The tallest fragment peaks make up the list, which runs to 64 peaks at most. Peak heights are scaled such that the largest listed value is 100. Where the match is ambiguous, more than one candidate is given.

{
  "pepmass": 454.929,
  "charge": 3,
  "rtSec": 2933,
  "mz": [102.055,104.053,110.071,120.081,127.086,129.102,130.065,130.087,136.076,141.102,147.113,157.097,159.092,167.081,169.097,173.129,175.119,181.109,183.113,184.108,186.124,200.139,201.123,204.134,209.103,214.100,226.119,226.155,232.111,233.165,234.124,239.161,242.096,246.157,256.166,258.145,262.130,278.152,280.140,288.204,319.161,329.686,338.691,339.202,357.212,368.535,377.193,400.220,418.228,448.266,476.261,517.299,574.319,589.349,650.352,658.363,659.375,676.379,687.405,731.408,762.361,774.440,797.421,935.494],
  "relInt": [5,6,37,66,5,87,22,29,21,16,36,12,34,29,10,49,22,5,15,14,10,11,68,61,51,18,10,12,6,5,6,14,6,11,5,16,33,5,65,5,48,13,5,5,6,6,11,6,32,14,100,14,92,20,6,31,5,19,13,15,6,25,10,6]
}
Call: HAAPVISIGVVDGK
Confidence: almost certain, 99%
Other candidates: none
Modifications: none | Molecular formula: C61H103N17O18 | Calculated monoisotopic mass: 1361.7667 Da | Intensity explained: 73% | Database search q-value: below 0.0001 | Taxon: Dreissena polymorpha | Observed mass: 1361.765 Da | Order taken from the database: H1-A2
Fragment matches:
immonium H	110.071
y1-H2O	129.102
y1-NH3	130.087
int AP-CO	141.102
y1	147.113
int GV	157.097
int AP	169.097
int IS-CO	173.129
a2	181.109
int IS-H2O	183.113
y2-H2O	186.124
int IS	201.123
y2	204.134
b2	209.103
int GVV	256.166
int SIG	258.145
b3-H2O	262.130
b3	280.140
y3	319.161
b7-H2O²⁺	329.686
b7²⁺	338.691
int AAPV	339.202
int SIGV	357.212
b4	377.193
y4-H2O	400.220
y4	418.228
a5	448.266
b5	476.261
y5	517.299
y6	574.319
b6	589.349
b7-H2O	658.363
b7	676.379
y7	687.405
y8	774.440

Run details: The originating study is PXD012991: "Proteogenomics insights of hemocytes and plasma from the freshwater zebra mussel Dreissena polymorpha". The analysed material came from Dreissena polymorpha. The proteins underwent trypsin digestion. The instrument in this experiment was Q Exactive.